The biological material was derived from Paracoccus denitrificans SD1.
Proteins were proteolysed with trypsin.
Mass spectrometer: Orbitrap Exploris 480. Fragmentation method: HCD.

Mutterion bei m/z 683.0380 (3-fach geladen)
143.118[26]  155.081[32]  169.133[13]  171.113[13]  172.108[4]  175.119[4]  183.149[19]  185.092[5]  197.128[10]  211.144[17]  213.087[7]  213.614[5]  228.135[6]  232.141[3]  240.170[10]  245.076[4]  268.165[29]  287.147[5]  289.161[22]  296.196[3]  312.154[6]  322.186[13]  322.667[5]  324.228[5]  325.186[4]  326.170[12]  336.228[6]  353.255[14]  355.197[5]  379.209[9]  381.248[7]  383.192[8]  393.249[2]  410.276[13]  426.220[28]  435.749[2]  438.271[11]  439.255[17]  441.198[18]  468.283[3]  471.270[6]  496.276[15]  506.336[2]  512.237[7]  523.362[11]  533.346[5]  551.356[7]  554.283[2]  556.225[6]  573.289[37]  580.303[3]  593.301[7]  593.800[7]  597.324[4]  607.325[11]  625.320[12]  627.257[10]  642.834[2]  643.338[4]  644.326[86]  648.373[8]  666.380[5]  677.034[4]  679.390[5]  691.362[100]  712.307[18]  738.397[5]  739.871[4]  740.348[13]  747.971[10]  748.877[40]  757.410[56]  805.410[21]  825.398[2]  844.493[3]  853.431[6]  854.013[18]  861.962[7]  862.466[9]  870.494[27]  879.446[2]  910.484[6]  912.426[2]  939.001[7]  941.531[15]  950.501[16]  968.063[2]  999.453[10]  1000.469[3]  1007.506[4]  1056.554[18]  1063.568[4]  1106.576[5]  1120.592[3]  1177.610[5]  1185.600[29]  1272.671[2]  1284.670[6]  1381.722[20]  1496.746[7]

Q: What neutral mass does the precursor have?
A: 2046.092 Da, from (m/z − 1.00728) × 3.

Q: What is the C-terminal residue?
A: R = arginine.

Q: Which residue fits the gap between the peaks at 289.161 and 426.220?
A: Spacing 137.059 -> histidine (H), residue mass 137.059.

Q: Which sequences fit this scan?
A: GLGPLLDPVEDALIAFHGGR (very high, 99%)

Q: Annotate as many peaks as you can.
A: 175.119 = y1; 232.141 = y2; 289.161 = y3; 426.220 = y4; 213.614 = y4++; 573.289 = y5; 287.147 = y5++; 644.326 = y6; 322.667 = y6++; 757.410 = y7; 379.209 = y7++; 870.494 = y8; 435.749 = y8++; 941.531 = y9; 471.270 = y9++; 1056.554 = y10; 1185.600 = y11; 593.301 = y11++; 1284.670 = y12; 642.834 = y12++; 1381.722 = y13; 691.362 = y13++; 1496.746 = y14; 748.877 = y14++; 861.962 = y16++; 910.484 = y17++; 607.325 = y17+++; 939.001 = y18++; 171.113 = b2; 228.135 = b3; 325.186 = b4; 438.271 = b5; 551.356 = b6; 666.380 = b7; 1106.576 = b11; 1177.610 = b12; 739.871 = y14-H2O++; 533.346 = b6-H2O; 648.373 = b7-H2O; 844.493 = b9-H2O; 1272.671 = b13-H2O; 143.118 = a2; 410.276 = a5; 523.362 = a6; 677.034 = prec-H2O+++; 155.081 = int(GP); 169.133 = int(PV-CO); 183.149 = int(PL-CO); 185.092 = int(DP-CO); 197.128 = int(PV); 211.144 = int(PL); 213.087 = int(DP); 245.076 = int(ED); 268.165 = int(LGP); 312.154 = int(DPV); 324.228 = int(PLL); 326.170 = int(LDP); 381.248 = int(LGPL); 439.255 = int(PLLD); 441.198 = int(DPVE); 512.237 = int(PVEDA); 625.320 = int(PVEDAL); 593.800 = y11++ isotope; 862.466 = y16++ isotope
Likely interfering peptide: HPALLFVDGVSSIGSMDFR (3+), giving 322.186 = y2; 679.390 = b6; 712.307 = y6; 912.426 = y8; 999.453 = y9